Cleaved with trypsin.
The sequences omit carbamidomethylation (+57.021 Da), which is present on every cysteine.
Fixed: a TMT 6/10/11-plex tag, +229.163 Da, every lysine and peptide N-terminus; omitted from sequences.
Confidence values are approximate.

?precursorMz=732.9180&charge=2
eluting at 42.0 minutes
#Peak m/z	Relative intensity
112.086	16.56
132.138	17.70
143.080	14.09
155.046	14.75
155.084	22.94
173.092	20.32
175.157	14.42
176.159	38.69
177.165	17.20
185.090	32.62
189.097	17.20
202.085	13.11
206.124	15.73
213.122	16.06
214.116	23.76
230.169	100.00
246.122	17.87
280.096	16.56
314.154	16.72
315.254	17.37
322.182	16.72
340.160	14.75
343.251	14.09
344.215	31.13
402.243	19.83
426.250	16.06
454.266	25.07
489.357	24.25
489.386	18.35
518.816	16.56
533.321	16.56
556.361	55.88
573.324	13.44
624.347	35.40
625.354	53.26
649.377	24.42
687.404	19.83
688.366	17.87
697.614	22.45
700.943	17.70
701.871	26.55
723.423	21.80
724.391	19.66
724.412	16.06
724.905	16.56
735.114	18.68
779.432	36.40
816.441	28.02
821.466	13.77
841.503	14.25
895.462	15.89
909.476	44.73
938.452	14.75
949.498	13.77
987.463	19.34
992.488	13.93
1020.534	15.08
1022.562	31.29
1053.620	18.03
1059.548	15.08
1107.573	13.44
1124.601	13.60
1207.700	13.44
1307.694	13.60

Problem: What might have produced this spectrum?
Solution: NVLMECLK
Conf.: high, 99%
Runners-up: n/a

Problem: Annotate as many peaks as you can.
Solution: [(489.357, "y(2)"), (909.476, "y(5)"), (1022.562, "y(6)"), (344.215, "b(1)"), (556.361, "b(3)"), (687.404, "b(4)"), (816.441, "b(5)"), (426.250, "b(2)-NH3"), (724.412, "precursor-NH3^2+"), (230.169, "cleaved tag")]

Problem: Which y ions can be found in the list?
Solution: y2, y5 and y6.

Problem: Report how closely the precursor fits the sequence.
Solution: -2.1 ppm, based on a calculated m/z of 732.9196.